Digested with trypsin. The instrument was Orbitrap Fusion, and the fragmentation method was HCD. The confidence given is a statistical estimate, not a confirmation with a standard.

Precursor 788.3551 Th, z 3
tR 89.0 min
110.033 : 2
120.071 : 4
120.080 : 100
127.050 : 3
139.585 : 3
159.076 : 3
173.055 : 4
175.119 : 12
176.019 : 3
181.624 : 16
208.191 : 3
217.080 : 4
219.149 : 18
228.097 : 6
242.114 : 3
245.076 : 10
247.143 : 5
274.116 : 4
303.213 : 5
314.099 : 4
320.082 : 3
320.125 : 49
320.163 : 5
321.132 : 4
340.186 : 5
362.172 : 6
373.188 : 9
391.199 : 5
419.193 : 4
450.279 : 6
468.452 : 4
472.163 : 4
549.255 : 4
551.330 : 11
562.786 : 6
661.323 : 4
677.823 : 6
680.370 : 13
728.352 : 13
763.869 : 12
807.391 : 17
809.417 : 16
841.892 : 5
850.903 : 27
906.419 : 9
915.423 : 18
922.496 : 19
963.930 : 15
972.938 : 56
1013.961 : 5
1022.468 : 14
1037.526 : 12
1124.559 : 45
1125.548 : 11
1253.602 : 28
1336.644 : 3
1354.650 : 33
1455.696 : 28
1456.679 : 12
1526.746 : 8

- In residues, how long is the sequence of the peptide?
  Residues: 21.

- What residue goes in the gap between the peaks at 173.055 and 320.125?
  The gap is 147.070, which matches phenylalanine (F), residue mass 147.068.

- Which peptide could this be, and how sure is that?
  1. GDFVDESSATTESDIEETFKR [secure]

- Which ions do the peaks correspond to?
  F immonium: 120.080
y17^2+: 972.938
b3: 320.125
y9: 1124.559
y11: 1354.650
y10: 1253.602
y12: 1455.696
y15^2+: 850.903
y7: 922.496
y16^2+: 915.423
FV-CO internal: 219.149
y14^2+: 807.391
y6: 809.417
y17-H2O^2+: 963.930
y18^2+: 1022.468
y12^2+: 728.352
y5: 680.370
y13^2+: 763.869
y1: 175.119
y8: 1037.526
y4: 551.330
DE internal: 245.076
y16-H2O^2+: 906.419
y13: 1526.746
y11^2+: 677.823
DFV internal: 362.172
y9^2+: 562.786
y3: 450.279
FV internal: 247.143
y2: 303.213
y18-NH3^2+: 1013.961
a4: 391.199
y15-H2O^2+: 841.892
ES internal: 217.080
b2: 173.055
b4: 419.193
y11-H2O: 1336.644
SA internal: 159.076

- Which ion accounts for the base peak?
  m/z: 120.080 | Ion: F immonium | Description: the immonium ion of phenylalanine

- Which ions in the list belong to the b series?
  b2, b3 and b4.

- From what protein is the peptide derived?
  Phosphoenolpyruvate carboxylase 3 (PPC3, Q84VW9), residues 125 to 145 (other genes whose proteins hold it: 1).

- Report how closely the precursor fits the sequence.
  A theoretical m/z of 788.3556 puts the error at -0.6 ppm.